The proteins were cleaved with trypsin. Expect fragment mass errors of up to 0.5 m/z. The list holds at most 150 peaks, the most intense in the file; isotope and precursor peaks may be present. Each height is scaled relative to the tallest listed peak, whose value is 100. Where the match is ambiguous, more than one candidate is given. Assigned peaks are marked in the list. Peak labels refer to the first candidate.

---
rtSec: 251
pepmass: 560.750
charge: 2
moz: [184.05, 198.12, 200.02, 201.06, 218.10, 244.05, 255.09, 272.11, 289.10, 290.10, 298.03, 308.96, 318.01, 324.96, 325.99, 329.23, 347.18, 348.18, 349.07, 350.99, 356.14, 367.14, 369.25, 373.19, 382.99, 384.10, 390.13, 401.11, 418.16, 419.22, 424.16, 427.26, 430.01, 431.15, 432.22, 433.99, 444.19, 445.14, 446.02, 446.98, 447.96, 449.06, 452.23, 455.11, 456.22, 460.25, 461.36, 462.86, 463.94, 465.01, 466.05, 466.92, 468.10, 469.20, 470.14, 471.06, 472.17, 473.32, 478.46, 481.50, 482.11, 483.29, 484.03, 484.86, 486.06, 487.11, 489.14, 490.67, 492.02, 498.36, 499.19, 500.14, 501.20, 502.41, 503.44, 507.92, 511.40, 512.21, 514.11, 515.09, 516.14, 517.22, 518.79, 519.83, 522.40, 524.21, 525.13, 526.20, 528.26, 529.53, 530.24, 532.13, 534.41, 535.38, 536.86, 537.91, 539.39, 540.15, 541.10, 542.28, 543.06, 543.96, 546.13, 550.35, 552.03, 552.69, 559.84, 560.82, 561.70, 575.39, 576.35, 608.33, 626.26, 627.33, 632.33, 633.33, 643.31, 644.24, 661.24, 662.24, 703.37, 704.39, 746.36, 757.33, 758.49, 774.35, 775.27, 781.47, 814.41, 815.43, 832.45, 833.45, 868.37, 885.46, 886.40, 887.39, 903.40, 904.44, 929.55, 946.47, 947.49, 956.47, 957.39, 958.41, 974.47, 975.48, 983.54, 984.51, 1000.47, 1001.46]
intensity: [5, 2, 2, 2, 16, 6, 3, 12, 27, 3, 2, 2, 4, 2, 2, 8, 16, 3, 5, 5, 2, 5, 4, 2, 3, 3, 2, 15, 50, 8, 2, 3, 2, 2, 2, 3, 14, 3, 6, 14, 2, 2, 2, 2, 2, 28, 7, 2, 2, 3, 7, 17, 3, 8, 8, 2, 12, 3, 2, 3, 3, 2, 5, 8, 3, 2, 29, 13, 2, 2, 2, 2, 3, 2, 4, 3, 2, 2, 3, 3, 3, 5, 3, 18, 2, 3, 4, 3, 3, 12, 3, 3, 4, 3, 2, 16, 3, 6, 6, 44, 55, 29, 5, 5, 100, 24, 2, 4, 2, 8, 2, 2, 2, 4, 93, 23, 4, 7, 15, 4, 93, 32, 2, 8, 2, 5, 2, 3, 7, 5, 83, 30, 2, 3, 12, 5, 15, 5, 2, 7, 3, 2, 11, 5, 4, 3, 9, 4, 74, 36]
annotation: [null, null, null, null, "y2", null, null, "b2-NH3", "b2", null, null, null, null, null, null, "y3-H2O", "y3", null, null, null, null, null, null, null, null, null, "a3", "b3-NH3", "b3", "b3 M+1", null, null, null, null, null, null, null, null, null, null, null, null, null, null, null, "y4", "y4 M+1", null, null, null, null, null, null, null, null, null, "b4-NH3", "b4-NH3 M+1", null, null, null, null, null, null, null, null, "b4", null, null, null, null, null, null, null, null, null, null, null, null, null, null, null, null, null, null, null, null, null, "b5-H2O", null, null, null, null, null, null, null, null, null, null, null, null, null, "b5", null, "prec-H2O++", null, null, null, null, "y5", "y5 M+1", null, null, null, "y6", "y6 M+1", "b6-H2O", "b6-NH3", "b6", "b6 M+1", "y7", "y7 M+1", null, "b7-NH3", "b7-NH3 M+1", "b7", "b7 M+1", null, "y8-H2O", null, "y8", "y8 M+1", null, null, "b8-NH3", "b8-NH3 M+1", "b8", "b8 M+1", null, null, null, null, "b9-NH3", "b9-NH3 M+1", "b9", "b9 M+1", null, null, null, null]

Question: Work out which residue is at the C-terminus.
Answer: Lysine (K)

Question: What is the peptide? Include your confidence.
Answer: C(pam)NEAGDIEAK
Estimated confidence: probable, 90%

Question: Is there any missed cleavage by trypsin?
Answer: None present.